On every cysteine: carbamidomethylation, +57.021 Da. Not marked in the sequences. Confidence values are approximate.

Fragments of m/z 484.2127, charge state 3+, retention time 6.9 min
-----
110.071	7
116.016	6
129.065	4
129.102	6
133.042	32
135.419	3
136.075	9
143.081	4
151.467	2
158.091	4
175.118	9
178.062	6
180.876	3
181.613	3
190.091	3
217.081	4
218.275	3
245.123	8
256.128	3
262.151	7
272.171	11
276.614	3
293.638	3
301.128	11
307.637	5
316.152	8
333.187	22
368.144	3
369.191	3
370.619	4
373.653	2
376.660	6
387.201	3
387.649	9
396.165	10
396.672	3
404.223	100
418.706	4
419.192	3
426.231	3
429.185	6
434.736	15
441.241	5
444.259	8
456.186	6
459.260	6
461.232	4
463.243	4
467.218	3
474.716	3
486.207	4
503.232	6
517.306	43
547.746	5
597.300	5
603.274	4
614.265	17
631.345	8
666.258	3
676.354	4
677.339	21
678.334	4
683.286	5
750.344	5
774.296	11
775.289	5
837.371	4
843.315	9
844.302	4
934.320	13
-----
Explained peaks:
mz,ion
175.118,y1
262.151,y2
333.187,y3
404.223,y4
517.306,y5
677.339,y6
837.371,y7
419.192,y7++
301.128,b2
429.185,b3
486.207,b4
614.265,b5
307.637,b5++
774.296,b6
387.649,b6++
934.320,b7
158.091,y1-NH3
245.123,y2-NH3
387.201,y4-NH3
143.081,internal-AA
110.071,imm. H
133.042,imm. C(cam)
136.075,imm. Y
Rank 1: YHQGQCCIAASR
Estimated confidence: near certain
Runners-up: -
Modified residues: only the fixed ones | Protein match: Aldehyde dehydrogenase 1A1 (ALDH1A1, P00352) | Observed mass: 1449.616 Da | Peptide ends: one end was not made by the enzyme

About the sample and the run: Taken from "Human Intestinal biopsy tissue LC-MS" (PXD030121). Sample origin: Homo sapiens. Conditions of this sample: material: colon biopsy tissue; clinical group: severe ulcerative colitis; treatment: none (no infliximab history). Peptides were produced with trypsin as the protease. Spectra from Orbitrap Exploris 480, fragmentation method HCD.